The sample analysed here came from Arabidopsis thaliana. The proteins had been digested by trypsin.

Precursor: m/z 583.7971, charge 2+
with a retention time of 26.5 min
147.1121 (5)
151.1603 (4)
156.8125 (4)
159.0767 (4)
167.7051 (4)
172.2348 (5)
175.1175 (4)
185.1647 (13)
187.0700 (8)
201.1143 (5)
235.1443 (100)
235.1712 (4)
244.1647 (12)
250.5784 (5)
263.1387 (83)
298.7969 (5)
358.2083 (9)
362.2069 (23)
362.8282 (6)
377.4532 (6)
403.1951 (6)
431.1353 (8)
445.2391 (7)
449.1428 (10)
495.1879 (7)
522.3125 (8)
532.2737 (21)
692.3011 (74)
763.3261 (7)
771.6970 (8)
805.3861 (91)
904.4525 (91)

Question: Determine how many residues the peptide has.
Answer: It has 10 residues.

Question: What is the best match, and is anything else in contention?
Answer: {"VYVIC(+57.02)SSNPK": 0.99}

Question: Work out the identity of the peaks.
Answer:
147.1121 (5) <y1>
151.1603 (4) <?>
156.8125 (4) <?>
159.0767 (4) <?>
167.7051 (4) <?>
172.2348 (5) <?>
175.1175 (4) <?>
185.1647 (13) <?>
187.0700 (8) <?>
201.1143 (5) <?>
235.1443 (100) <a2>
235.1712 (4) <?>
244.1647 (12) <y2>
250.5784 (5) <?>
263.1387 (83) <b2>
298.7969 (5) <?>
358.2083 (9) <y3>
362.2069 (23) <b3>
362.8282 (6) <?>
377.4532 (6) <?>
403.1951 (6) <y7²⁺>
431.1353 (8) <?>
445.2391 (7) <y4>
449.1428 (10) <int(C(+57.02)SSN)>
495.1879 (7) <?>
522.3125 (8) <?>
532.2737 (21) <y5>
692.3011 (74) <y6>
763.3261 (7) <?>
771.6970 (8) <?>
805.3861 (91) <y7>
904.4525 (91) <y8>

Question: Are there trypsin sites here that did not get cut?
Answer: Zero.

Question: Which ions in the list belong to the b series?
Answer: b2 and b3.

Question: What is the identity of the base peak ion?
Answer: It is a2 at m/z 235.1443: the first 2 residues (VY), charge 1+, minus CO.